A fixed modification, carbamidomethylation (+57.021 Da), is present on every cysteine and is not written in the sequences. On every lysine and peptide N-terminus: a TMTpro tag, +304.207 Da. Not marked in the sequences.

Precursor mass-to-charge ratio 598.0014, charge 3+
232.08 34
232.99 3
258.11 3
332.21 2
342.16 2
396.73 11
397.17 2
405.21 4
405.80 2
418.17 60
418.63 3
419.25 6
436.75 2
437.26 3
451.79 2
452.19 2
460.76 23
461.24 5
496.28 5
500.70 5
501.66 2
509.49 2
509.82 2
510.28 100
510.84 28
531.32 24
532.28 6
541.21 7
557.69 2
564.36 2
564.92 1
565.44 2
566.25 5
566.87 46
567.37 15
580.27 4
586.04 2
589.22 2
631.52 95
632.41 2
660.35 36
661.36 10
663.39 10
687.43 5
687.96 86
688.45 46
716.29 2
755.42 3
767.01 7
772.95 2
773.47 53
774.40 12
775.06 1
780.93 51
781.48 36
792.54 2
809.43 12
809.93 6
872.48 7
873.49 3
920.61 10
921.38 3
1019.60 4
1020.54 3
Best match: TGTVEQVLELWGR
Reliability: very strong, 99%
Alternatives: none found
Calculated monoisotopic mass: 1790.9851 Da
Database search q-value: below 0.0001
Precursor neutral mass: 1790.982 Da
Peak annotations: {"y2": 232.08, "b5 2+": 396.73, "y3": 418.17, "b6 2+": 460.76, "y8 2+": 500.70, "b7 2+": 510.28, "y4": 531.32, "y4 13C": 532.28, "b3": 564.36, "b8 2+": 566.87, "b9 2+": 631.52, "y5": 660.35, "y5 13C": 661.36, "b4": 663.39, "b10 2+": 687.96, "y6-H2O": 755.42, "y6": 773.47, "b11 2+": 780.93, "b5": 792.54, "b12 2+": 809.43, "y7": 872.48, "y7 13C": 873.49, "b6": 920.61, "b7": 1019.60, "b7 13C": 1020.54}

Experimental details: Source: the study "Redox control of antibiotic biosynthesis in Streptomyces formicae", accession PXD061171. The specimen is from Streptomyces formicae. Sample details: material: whole-cell biomass; medium: SFM agar; time: 5 days growth. The protease here was trypsin. Mass spectrometer: Orbitrap Eclipse. Fragmentation method: CID. Fragment m/z values are accurate only to about 0.5.